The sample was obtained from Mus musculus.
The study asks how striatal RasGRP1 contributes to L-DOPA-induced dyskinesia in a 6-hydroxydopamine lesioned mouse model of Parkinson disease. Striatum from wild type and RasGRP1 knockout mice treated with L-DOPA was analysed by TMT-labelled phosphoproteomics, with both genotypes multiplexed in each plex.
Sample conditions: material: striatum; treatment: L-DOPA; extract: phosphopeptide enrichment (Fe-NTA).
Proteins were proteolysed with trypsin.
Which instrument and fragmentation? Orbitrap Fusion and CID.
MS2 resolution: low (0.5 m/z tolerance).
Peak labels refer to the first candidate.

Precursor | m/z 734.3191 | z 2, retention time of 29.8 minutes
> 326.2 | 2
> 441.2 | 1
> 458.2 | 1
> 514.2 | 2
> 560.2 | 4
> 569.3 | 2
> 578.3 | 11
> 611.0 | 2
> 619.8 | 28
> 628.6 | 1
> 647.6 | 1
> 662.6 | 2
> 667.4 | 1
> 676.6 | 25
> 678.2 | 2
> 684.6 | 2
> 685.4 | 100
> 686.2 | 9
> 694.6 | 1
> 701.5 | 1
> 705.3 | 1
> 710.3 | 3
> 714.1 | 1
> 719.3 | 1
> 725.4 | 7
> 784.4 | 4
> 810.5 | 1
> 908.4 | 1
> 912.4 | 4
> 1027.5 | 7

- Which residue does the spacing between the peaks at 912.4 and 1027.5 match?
  The interval measures 115.1 and matches aspartate (D), residue mass 115.0.

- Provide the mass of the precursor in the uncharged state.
  Neutral mass: 1466.624 Da; formula: (m/z − 1.00728) × 2.

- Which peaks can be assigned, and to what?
  y4-H3PO4 458.2
b4 560.2
b9++ 578.3
b10-H3PO4++ 619.8
precursor-H3PO4++ 685.4
precursor-H2O++ 725.4
b6 784.4
y7-H3PO4 810.5
b7 912.4
b8 1027.5

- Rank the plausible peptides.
  [TMT6plex]-SGGESHQDQT[Phospho]L (confidence 99%)